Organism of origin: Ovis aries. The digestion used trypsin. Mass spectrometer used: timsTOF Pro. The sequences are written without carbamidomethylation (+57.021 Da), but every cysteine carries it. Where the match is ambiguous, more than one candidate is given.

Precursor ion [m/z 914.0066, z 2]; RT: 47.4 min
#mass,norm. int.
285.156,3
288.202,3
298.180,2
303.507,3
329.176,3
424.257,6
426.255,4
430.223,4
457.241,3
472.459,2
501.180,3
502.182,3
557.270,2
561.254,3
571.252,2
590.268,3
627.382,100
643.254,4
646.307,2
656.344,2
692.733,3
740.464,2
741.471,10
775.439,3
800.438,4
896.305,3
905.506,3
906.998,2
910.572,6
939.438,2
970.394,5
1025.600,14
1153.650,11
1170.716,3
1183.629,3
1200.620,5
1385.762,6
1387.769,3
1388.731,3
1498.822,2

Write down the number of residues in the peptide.
It has 16 residues.

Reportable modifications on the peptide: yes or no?
No, there is none to report.

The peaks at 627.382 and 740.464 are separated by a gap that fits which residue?
The spacing of 113.082 matches leucine or isoleucine (L/I), whose residue mass is 113.084.

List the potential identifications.
VQTLTMQDGLIPLEIR, probability 0.99

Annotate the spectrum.
627.382 [y5], 1025.600 [y9], 1153.650 [y10], 910.572 [y8], 1385.762 [y12], 424.257 [b4-H2O], 1200.620 [b11], 800.438 [y14 2+], 329.176 [b3], 905.506 [precursor-NH3 2+], 288.202 [y2], 1498.822 [y13], 656.344 [b6-H2O], 740.464 [y6]

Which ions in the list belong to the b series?
b3 and b11.

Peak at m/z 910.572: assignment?
It is y8 at m/z 910.572: the last 8 residues (GLIPLEIR), charge 1+.